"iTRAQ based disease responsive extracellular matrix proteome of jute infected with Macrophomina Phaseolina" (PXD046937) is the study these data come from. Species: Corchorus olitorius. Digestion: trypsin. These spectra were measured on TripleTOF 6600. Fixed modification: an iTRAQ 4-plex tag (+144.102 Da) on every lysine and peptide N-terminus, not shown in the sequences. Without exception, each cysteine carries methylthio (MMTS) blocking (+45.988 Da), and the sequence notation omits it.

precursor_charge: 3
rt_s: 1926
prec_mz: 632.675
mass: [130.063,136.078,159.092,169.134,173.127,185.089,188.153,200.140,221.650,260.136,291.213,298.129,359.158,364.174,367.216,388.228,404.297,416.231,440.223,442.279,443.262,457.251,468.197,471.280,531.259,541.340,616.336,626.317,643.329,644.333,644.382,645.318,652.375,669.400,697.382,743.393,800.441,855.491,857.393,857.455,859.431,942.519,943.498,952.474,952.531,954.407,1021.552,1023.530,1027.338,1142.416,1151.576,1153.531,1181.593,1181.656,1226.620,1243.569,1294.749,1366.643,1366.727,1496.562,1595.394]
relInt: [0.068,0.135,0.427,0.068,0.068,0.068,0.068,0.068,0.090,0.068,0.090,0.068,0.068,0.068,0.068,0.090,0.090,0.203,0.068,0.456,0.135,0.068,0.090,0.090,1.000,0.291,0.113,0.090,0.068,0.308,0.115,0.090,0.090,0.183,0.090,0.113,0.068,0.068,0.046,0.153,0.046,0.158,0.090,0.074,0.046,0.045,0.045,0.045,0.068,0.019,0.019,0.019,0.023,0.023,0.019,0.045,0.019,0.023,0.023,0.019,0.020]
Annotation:
442.279: y4
541.340: y5
669.400: y6
855.491: y7
942.519: y8
260.136: b1
416.231: b3
531.259: b4
644.333: b5
743.393: b6
800.441: b7
857.455: b8
652.375: y6-NH3
1021.552: y9-H2O
626.317: b5-H2O
1023.530: b10-H2O
388.228: a3
159.092: Imm-W
Candidate: DGVDLVGGPSWQVPLGR
P(correct): 99%
Other candidates: none
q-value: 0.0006 | Protein: Peroxidase (COLO4_33603, A0A1R3GSD2) | Location: 133-149 | Protein's organism: Corchorus olitorius | Measured neutral mass: 1895.003 Da